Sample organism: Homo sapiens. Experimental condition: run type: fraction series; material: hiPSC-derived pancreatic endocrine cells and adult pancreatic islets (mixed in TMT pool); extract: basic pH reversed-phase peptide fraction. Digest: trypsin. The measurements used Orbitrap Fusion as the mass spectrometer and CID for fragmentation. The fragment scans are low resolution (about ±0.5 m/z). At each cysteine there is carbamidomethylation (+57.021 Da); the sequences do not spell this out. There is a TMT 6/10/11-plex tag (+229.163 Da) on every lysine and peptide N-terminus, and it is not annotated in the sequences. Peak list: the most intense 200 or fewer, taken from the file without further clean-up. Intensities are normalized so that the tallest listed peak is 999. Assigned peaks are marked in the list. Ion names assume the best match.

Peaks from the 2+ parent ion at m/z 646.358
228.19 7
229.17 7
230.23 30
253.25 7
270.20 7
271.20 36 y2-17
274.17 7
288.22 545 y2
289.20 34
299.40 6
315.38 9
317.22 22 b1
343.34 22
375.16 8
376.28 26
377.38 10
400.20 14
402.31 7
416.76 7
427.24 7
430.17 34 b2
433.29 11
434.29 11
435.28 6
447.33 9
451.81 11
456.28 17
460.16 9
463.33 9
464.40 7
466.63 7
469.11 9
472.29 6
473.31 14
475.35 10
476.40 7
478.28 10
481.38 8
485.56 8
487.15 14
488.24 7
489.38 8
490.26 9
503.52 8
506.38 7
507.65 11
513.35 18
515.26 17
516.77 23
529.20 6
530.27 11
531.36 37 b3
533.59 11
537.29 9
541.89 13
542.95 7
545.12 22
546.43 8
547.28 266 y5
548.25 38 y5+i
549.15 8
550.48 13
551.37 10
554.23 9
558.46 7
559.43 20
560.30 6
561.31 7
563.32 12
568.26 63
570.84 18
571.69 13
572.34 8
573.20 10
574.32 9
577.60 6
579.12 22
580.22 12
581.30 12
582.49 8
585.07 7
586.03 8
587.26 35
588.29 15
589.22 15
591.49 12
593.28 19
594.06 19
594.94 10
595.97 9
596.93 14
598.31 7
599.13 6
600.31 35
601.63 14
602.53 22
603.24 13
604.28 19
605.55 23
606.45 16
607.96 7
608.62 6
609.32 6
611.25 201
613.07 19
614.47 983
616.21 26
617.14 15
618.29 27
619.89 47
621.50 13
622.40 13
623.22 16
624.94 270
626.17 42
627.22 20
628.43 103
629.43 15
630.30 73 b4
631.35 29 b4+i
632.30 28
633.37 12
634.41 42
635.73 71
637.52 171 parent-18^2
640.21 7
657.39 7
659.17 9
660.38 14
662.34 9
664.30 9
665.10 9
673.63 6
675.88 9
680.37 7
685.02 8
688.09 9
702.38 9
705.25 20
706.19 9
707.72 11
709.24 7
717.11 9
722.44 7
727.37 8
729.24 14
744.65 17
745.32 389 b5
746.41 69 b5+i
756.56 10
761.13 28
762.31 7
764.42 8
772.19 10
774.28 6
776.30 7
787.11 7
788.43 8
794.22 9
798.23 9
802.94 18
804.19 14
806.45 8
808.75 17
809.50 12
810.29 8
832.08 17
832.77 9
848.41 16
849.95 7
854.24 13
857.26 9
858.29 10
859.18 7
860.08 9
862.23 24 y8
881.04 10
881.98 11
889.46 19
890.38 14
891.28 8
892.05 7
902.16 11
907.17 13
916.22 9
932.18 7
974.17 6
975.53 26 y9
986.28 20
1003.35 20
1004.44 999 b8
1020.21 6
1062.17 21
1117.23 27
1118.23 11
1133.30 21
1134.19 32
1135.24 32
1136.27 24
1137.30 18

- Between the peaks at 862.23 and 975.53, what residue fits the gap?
  The separation is 113.30, consistent with leucine or isoleucine (L/I) at residue mass 113.08.

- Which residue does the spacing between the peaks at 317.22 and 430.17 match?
  The peaks are 112.95 apart, matching leucine or isoleucine (L/I) with residue mass 113.08.

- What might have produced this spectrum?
  SLTVDSGDIR (confidence 99%)

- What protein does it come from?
  Ankyrin repeat and BTB/POZ domain-containing protein 2 (ABTB2, Q8N961), residues 439 to 448.

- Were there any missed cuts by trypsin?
  No missed cleavages.

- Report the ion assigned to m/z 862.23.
  The peak at m/z 862.23 comes from y8, that is, the last 8 residues (TVDSGDIR), charge 1+.

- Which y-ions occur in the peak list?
  y2, y5, y8 and y9.